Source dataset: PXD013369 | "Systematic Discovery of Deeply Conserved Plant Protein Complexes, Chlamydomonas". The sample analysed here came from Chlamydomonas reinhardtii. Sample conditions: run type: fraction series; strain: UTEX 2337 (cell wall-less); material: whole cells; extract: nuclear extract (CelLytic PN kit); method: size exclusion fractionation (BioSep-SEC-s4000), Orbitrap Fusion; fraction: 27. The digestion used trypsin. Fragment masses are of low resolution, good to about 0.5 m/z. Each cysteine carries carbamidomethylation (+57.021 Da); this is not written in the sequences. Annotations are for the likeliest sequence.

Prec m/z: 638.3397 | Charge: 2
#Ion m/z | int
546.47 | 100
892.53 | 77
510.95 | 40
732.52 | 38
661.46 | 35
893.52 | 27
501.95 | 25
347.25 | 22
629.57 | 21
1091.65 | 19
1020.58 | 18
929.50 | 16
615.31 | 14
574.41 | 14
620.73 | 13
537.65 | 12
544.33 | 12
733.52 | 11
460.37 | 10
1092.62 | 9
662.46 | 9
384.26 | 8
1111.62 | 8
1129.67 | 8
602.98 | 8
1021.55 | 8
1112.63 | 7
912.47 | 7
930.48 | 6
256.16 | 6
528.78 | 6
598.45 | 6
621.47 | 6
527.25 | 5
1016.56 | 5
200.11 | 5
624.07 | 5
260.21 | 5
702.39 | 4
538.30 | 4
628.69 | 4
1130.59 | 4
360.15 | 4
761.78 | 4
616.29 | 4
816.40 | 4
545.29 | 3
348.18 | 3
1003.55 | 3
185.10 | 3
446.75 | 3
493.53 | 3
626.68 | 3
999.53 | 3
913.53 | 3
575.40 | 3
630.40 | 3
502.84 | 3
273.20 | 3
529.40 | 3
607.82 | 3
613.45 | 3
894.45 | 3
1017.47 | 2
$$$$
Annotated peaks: y10++ = 546.47, y8 = 892.53, y9++ = 510.95, y7 = 732.52, y6 = 661.46, y8 isotope = 893.52, y9-H2O++ = 501.95, y3 = 347.25, precursor-H2O++ = 629.57, y10 = 1091.65, y9 = 1020.58, b9 = 929.50, b6 = 615.31, y5 = 574.41, b5 = 544.33, y7 isotope = 733.52, y4 = 460.37, y10 isotope = 1092.62, y6 isotope = 662.46, b4 = 384.26, b11-H2O = 1111.62, b11 = 1129.67, y11++ = 602.98, y9 isotope = 1021.55, b9-NH3 = 912.47, b9 isotope = 930.48, b3 = 256.16, b5-NH3 = 527.25, b10 = 1016.56, y2 = 260.21, b7 = 702.39, b11 isotope = 1130.59, b6 isotope = 616.29, b8 = 816.40, b5 isotope = 545.29, y9-NH3 = 1003.55, b2 = 185.10, y8++ = 446.75, b10-NH3 = 999.53, b9-NH3 isotope = 913.53, y5 isotope = 575.40, b10 isotope = 1017.47
Suggested sequence: ALAQCASNLSIK - 99%
Chemical formula: C53H94N16O18S; Precursor mass error: -0.3 ppm; Matched intensity: 86%; Backbone bonds with an ion: 11 of 11; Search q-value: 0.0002